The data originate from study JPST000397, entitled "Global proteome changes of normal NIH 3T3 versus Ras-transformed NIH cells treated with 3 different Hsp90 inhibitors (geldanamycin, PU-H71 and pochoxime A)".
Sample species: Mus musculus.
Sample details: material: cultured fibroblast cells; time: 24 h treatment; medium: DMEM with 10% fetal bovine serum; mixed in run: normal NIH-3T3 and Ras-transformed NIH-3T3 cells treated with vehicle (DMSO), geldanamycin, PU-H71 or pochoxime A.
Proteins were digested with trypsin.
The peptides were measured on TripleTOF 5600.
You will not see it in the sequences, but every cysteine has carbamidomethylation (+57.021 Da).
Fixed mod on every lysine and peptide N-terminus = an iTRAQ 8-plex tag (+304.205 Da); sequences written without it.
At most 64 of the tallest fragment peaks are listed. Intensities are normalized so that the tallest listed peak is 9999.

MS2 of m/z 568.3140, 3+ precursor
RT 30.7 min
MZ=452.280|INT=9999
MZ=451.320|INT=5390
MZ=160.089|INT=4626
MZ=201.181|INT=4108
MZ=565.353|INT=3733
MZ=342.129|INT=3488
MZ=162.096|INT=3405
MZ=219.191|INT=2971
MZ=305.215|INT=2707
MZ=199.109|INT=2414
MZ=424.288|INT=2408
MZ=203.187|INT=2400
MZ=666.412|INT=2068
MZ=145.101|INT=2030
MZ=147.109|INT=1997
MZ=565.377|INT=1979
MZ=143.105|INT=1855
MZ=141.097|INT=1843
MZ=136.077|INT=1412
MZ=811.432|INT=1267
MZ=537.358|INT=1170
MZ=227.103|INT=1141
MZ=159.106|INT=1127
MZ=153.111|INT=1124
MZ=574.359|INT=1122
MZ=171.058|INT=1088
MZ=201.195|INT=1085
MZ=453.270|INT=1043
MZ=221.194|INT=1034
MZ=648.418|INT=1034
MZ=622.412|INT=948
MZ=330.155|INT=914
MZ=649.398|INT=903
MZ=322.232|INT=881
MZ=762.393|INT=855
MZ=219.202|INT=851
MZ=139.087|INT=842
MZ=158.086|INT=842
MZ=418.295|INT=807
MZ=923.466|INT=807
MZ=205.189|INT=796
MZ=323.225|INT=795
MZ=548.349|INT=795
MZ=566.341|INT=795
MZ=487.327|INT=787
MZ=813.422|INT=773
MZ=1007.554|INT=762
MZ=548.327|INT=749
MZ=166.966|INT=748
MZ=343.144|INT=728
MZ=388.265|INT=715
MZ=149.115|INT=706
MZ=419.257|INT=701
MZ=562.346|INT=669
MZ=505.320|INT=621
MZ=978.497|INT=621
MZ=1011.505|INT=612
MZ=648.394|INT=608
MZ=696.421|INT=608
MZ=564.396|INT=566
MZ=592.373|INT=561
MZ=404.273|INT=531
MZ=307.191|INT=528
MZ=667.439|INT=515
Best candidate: FITPEDMNK
Match confidence: very high
Molecular formula: C62[13C]14H123N17[15N]2O22S
Monoisotopic mass: 1701.9221 Da
Error: -1.1 ppm
Intensity explained: 34%
Bond coverage: 6 of 8
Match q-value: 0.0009
Protein match: Heat shock 70 kDa protein 4L (Hspa4l, P48722)
Position in protein: 642-650
Taxon: Mus musculus
Fragment matches:
451.32,y1
565.35,y2
811.43,y4
452.28,b1
666.41,b3
1007.55,b6
548.33,y2-NH3
648.39,b3-H2O
424.29,a1
342.13,int. PED
305.22,whole tag